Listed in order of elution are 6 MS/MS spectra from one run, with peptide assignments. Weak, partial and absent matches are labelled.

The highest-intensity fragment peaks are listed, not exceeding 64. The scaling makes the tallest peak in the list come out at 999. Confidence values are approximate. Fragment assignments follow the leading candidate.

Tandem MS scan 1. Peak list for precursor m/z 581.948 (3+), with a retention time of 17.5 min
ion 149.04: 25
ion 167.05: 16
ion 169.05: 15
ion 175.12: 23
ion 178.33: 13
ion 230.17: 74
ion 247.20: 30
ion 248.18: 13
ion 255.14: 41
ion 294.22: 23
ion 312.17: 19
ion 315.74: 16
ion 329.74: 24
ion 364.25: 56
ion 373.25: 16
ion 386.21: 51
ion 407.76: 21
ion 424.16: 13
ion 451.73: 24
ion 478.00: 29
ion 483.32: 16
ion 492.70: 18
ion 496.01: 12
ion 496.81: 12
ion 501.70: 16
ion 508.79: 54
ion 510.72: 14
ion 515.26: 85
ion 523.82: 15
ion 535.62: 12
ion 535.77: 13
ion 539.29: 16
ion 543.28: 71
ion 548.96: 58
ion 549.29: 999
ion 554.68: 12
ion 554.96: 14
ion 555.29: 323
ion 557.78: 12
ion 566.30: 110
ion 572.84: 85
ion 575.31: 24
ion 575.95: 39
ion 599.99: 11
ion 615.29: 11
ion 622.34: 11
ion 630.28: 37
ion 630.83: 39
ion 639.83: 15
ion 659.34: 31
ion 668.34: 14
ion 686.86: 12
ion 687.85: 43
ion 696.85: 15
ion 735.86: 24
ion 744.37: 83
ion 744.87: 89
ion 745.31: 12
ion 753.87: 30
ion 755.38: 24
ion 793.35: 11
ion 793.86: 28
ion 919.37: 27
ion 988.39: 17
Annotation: 175.12 is y1 | 386.21 is y4 | 515.26 is y5 | 630.28 is y6 | 745.31 is y7 | 919.37 is y9 | 294.22 is b1 2+ | 329.74 is b2 2+ | 557.78 is b6 2+ | 615.29 is b7 2+ | 255.14 is y2-NH3 | 312.17 is y3-NH3 | 988.39 is y10-H3PO4 | 364.25 is b3-H3PO4 2+ | 407.76 is b4-H3PO4 2+ | 508.79 is b6-H3PO4 2+ | 566.30 is b7-H3PO4 2+ | 630.83 is b8-H3PO4 2+ | 659.34 is b9-H3PO4 2+ | 687.85 is b10-H3PO4 2+ | 549.29 is precursor-H3PO4 3+ | 575.95 is precursor-H2O 3+ | 230.17 is whole tag
Ranked matches: {"[TMT6plex]-K[TMT6plex]AS[Phospho]SSDDEGGPR": "good, 95%"}
Protein match: A-kinase anchor protein 12 (Akap12, Q9WTQ5)
Taxon: Mus musculus

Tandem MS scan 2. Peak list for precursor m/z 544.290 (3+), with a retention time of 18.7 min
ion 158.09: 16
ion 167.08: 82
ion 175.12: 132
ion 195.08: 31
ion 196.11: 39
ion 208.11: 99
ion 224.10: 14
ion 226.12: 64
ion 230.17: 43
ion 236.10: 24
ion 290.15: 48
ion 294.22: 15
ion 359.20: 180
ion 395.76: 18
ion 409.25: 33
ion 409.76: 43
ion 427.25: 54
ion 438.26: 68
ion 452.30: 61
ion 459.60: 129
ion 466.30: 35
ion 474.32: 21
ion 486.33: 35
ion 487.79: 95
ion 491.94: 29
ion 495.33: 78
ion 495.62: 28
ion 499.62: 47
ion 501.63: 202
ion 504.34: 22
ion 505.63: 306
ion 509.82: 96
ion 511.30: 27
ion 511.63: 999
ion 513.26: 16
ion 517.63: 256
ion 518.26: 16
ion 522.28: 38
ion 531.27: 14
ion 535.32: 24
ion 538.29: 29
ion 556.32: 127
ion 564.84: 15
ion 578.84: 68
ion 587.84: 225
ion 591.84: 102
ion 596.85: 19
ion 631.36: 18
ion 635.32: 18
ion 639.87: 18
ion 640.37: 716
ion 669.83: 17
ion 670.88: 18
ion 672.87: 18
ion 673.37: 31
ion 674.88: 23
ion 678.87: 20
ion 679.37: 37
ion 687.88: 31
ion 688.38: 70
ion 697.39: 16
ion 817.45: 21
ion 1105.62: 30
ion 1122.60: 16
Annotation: 175.12 is y1 | 359.20 is y3 | 294.22 is b1 2+ | 409.76 is b4 2+ | 466.30 is b5 2+ | 509.82 is b6 2+ | 158.09 is y1-NH3 | 587.84 is b8-H3PO4 2+ | 511.63 is precursor-H3PO4 3+ | 538.29 is precursor-H2O 3+ | 230.17 is whole tag
Ranked matches: {"[TMT6plex]-K[TMT6plex]SGSISSS[Phospho]PSR": "good, 90%", "[TMT6plex]-K[TMT6plex]SGSISS[Phospho]SPSR": "speculative, 5%"}
These differ only in where the modification sits.
Protein match: Delta(14)-sterol reductase LBR (Lbr, Q3U9G9)
Taxon: Mus musculus

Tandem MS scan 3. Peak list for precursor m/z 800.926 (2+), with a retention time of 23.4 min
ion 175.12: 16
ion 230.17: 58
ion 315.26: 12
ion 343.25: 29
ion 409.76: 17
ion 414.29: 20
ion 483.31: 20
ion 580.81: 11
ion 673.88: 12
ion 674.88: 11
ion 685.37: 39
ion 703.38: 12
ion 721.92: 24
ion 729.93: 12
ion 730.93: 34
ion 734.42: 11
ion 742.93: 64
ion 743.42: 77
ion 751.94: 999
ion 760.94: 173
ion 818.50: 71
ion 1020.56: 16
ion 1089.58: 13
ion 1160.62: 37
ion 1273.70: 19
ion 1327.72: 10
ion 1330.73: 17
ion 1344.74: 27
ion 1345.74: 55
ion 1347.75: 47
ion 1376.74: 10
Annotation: 175.12 is y1 | 818.50 is y5 | 409.76 is y5 2+ | 1020.56 is y7 | 343.25 is b1 | 414.29 is b2 | 1089.58 is y8-H3PO4 | 1160.62 is y9-H3PO4 | 580.81 is y9-H3PO4 2+ | 483.31 is b3-H3PO4 | 685.37 is b5-H3PO4 | 315.26 is a1 | 751.94 is precursor-H3PO4 2+ | 230.17 is whole tag
Ranked matches: {"[TMT6plex]-LAS[Phospho]SDK[TMT6plex]GQTR": "firm, 98%"}
Protein match: Triadin (Trdn, E9Q9K5)
Taxon: Mus musculus

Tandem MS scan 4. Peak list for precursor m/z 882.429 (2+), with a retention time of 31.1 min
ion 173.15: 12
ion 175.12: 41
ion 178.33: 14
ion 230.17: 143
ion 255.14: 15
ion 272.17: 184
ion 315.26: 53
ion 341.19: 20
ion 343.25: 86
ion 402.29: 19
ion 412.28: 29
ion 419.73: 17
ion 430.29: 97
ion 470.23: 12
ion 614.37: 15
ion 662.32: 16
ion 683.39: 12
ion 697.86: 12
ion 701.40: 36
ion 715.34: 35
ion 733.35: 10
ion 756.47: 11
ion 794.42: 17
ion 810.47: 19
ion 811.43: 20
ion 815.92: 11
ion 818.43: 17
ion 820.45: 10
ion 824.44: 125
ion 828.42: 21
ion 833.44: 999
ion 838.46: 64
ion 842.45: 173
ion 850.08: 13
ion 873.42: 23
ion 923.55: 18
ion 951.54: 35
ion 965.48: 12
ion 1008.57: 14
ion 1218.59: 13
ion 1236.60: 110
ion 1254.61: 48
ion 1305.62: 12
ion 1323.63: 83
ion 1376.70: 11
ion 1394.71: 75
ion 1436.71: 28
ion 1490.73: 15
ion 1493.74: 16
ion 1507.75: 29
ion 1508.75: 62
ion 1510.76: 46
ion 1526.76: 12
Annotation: 175.12 is y1 | 272.17 is y2 | 343.25 is b1 | 430.29 is b2 | 614.37 is b4 | 701.40 is b5 | 838.46 is b6 | 951.54 is b7 | 1008.57 is b8 | 255.14 is y2-NH3 | 341.19 is y3-H3PO4 | 470.23 is y4-H3PO4 | 715.34 is y7-H3PO4 | 828.42 is y8-H3PO4 | 965.48 is y9-H3PO4 | 1236.60 is y12-H3PO4 | 1323.63 is y13-H3PO4 | 662.32 is y13-H3PO4 2+ | 412.28 is b2-H2O | 683.39 is b5-H2O | 820.45 is b6-H2O | 1394.71 is b12-H3PO4 | 697.86 is b12-H3PO4 2+ | 315.26 is a1 | 402.29 is a2 | 810.47 is a6 | 923.55 is a7 | 833.44 is precursor-H3PO4 2+ | 873.42 is precursor-H2O 2+ | 230.17 is whole tag
Ranked matches: {"[TMT6plex]-LSPSSHIGTSES[Phospho]PR": "firm, 98%"}
Protein match: Proline rich 33 (Prr33, A0A571BD03)
Taxon: Mus musculus

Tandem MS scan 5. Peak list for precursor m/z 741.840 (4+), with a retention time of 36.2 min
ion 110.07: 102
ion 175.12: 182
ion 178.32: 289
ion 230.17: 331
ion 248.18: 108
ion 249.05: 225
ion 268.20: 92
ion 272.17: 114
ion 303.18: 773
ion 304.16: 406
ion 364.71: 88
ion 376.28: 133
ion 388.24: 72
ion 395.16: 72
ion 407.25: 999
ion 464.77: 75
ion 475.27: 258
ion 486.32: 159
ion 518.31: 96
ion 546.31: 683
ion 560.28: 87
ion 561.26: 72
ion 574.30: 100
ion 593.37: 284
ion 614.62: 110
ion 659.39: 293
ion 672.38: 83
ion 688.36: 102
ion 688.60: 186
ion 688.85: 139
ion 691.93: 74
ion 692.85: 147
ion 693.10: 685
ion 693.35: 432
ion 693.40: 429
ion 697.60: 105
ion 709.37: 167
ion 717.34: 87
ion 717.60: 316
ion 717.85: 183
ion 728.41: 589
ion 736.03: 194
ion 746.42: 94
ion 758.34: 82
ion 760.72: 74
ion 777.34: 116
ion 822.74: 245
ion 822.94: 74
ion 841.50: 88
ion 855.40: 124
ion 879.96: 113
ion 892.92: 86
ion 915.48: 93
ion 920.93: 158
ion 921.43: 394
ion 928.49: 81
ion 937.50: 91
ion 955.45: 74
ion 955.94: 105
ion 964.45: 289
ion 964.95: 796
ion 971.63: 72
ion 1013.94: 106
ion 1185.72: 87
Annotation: 175.12 is y1 | 303.18 is y2 | 560.28 is y5 | 388.24 is b2 | 475.27 is b3 | 546.31 is b4 | 659.39 is b5 | 758.34 is y7-H3PO4 | 920.93 is y15-H3PO4 2+ | 964.45 is y16-H3PO4 2+ | 728.41 is b6-H3PO4 | 841.50 is b7-H3PO4 | 937.50 is b15-H3PO4 2+ | 518.31 is a4 | 717.34 is precursor-H3PO4 4+ | 110.07 is immonium H | 230.17 is whole tag
Ranked matches: {"[TMT6plex]-SASALS[Phospho]ISGGEEK[TMT6plex]SEHS[Phospho]EAADQR": "fair, 75%", "[TMT6plex]-SASALSIS[Phospho]GGEEK[TMT6plex]SEHS[Phospho]EAADQR": "speculative, 15%", "[TMT6plex]-SASALS[Phospho]ISGGEEK[TMT6plex]S[Phospho]EHSEAADQR": "speculative, 5%"}
These differ only in where the modification sits.

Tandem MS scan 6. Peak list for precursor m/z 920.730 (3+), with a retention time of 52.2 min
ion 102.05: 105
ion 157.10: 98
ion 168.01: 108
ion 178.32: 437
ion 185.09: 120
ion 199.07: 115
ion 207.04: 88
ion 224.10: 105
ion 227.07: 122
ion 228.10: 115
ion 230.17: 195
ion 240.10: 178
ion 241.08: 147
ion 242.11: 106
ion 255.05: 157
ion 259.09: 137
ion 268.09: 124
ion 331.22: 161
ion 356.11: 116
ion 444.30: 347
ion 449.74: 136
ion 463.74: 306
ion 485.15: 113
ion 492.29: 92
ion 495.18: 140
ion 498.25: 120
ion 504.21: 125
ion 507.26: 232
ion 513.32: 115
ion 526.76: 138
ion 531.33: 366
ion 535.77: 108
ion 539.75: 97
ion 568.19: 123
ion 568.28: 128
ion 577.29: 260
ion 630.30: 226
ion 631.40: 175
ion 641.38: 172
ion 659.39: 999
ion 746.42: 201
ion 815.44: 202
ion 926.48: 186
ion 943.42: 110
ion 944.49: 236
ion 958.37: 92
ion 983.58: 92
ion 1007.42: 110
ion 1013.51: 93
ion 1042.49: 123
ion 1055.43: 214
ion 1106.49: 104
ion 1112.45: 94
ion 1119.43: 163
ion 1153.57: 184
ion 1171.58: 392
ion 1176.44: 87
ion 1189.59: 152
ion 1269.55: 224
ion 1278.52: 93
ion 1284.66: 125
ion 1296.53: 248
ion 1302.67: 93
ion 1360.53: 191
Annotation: 168.01 is y1 | 255.05 is y2 | 1119.43 is y10 | 1176.44 is y11 | 1360.53 is y13 | 331.22 is b1 | 444.30 is b2 | 531.33 is b3 | 659.39 is b4 | 746.42 is b5 | 958.37 is y9-CH4SO | 1055.43 is y10-CH4SO | 1112.45 is y11-CH4SO | 1296.53 is y13-CH4SO | 513.32 is b3-H2O | 641.38 is b4-H2O | 815.44 is b6-H3PO4 | 944.49 is b7-H3PO4 | 1189.59 is b10-H3PO4 | 1269.55 is b10-H2O | 1302.67 is b11-H3PO4 | 631.40 is a4 | 224.10 is PSG-H2O internal | 242.11 is PSG internal | 102.05 is immonium E | 230.17 is whole tag
Ranked matches: {"[TMT6plex]-TLSQSS[Phospho]ESGTLPSGPPGHTM[Oxidation]EVSC[Methylthio]": "fair, 80%", "[TMT6plex]-TLSQSSES[Phospho]GTLPSGPPGHTM[Oxidation]EVSC[Methylthio]": "speculative, 20%"}
These differ only in where the modification sits.
Protein match: Protein NDRG2 (Ndrg2, Q9QYG0)
Taxon: Mus musculus

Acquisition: The biological material was derived from Mus musculus. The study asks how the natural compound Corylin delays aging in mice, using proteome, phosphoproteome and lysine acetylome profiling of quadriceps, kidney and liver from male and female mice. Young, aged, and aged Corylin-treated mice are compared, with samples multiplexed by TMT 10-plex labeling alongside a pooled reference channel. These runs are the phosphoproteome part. The sample: strain: C57BL/6J; material: quadriceps muscle; extract: TiO2 phosphopeptide enrichment (acetyl-lysine flow-through); sex: female; mixed groups: young, aged, aged + Corylin, pooled reference. For digestion, trypsin was used. Measurements were performed with Orbitrap Fusion Lumos as the instrument.